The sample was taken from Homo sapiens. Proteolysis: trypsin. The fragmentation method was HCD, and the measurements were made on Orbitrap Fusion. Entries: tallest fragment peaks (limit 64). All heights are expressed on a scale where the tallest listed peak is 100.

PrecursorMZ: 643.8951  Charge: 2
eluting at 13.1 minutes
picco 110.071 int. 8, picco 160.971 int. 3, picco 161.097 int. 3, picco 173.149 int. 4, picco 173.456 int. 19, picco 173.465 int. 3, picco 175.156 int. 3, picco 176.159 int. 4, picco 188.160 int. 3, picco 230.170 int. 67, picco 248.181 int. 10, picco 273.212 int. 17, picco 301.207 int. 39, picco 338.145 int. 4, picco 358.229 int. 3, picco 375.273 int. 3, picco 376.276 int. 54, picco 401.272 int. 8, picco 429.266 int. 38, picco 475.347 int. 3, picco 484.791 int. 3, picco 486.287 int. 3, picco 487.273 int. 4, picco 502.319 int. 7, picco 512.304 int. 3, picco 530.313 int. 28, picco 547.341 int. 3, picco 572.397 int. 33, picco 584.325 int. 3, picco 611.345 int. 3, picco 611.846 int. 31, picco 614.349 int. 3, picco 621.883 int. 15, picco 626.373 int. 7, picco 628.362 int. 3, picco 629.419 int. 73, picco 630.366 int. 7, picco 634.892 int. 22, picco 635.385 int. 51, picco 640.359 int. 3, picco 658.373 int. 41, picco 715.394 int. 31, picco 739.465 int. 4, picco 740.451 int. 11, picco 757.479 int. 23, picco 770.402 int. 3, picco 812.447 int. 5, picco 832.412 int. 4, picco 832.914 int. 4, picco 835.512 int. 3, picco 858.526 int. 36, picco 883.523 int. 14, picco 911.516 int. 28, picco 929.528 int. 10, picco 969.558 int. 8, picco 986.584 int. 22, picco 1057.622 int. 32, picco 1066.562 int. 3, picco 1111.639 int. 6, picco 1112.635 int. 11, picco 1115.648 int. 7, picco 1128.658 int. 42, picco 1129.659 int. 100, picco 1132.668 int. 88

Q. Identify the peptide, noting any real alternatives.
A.
#1 (tmt)-AQTQGPVK(tmt), probability 0.99

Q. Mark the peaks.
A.
* 376.276 = y1
* 475.347 = y2
* 572.397 = y3
* 629.419 = y4
* 757.479 = y5
* 858.526 = y6
* 986.584 = y7
* 301.207 = b1
* 429.266 = b2
* 530.313 = b3
* 658.373 = b4
* 715.394 = b5
* 812.447 = b6
* 911.516 = b7
* 740.451 = y5-NH3
* 969.558 = y7-NH3
* 484.791 = y7-H2O(2+)
* 512.304 = b3-H2O
* 640.359 = b4-H2O
* 273.212 = a1
* 401.272 = a2
* 502.319 = a3
* 883.523 = a7
* 634.892 = precursor-H2O(2+)
* 635.385 = precursor-NH3(2+)
* 230.170 = whole tag

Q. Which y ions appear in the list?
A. y1, y2, y3, y4, y5, y6 and y7.

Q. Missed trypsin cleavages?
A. None were missed.